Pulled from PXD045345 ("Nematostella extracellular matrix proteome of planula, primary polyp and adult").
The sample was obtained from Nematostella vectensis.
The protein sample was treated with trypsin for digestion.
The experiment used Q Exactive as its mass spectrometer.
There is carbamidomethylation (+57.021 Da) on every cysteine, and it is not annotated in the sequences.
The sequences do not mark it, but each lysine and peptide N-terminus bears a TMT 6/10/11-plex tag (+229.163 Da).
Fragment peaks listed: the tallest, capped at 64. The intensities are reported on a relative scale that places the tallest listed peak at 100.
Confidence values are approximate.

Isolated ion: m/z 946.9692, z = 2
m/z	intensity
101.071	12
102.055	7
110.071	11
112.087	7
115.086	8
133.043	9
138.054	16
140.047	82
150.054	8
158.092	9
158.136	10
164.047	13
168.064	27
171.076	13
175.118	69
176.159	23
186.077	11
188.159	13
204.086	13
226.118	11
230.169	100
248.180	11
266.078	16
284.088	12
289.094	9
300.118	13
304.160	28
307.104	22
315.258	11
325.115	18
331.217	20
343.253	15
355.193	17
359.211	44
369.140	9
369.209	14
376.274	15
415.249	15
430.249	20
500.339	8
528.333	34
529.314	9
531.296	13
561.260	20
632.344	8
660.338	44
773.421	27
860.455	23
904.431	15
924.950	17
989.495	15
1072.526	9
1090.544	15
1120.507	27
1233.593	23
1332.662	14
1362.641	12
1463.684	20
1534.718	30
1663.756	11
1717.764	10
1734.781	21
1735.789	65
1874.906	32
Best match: EATEISETLEQEER (99%)
Theoretical neutral mass: 1891.9214 Da | Precursor error: +1.3 ppm | Bonds covered: 11 of 13 | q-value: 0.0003 | Protein match: 14-3-3 domain-containing protein (NEMVEDRAFT_v1g184113, A7S0E0) | Species: Nematostella vectensis | Order taken from the database: L9-E10, Q11-E12
Assignments: 101.071 imm. Q | 102.055 imm. E | 112.087 imm. R-NH3 | 158.092 y1-NH3 | 175.118 y1 | 230.169 whole tag | 304.160 y2 | 331.217 a1 | 359.211 b1 | 430.249 b2 | 531.296 b3 | 561.260 y4 | 632.344 a4 | 660.338 b4 | 773.421 b5 | 860.455 b6 | 904.431 y7 | 989.495 b7 | 1072.526 b8-H2O | 1090.544 b8 | 1120.507 y9 | 1233.593 y10 | 1332.662 b10 | 1362.641 y11 | 1463.684 y12 | 1534.718 y13